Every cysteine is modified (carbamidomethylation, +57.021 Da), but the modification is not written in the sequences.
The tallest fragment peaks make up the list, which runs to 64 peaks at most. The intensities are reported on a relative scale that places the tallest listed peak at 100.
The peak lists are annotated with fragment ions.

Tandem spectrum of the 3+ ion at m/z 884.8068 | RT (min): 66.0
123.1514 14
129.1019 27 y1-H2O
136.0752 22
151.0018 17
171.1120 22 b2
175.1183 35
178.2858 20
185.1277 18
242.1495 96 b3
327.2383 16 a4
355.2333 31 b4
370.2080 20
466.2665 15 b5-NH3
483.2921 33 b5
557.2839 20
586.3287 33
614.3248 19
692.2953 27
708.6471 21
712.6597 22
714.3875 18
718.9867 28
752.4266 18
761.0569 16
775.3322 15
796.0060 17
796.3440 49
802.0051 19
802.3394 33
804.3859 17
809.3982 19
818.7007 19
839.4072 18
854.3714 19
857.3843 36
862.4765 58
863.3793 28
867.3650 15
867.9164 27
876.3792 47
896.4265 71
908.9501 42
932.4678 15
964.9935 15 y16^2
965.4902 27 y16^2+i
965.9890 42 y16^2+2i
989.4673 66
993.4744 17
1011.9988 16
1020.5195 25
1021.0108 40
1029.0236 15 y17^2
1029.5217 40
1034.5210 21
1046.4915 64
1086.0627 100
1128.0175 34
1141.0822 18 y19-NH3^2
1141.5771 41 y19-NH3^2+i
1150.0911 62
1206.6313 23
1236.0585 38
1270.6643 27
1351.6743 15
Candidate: IGALQLQLSQLHEQCSSLEKELK
ID confidence: fairly high, 90%
Modifications: only the fixed ones; Formula: C114H194N32O38S; Calculated mass: 2651.3953 Da; Error: +1.3 ppm; Intensity explained: 21%; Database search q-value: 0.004; Protein's organism: Homo sapiens

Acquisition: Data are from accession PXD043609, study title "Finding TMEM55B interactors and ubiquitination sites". The biological source of the sample is Homo sapiens. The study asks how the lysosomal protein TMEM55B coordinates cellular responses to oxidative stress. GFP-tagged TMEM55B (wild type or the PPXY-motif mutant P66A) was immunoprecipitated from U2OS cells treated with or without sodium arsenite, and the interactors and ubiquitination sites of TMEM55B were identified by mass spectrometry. Conditions of this sample: strain: U2OS; material: cells; genotype: overexpression of TMEM55B-GFP; extract: GFP immunoprecipitation, gel bands. The digesting enzyme was trypsin. Note that the data were acquired on Orbitrap Fusion Lumos with HCD fragmentation.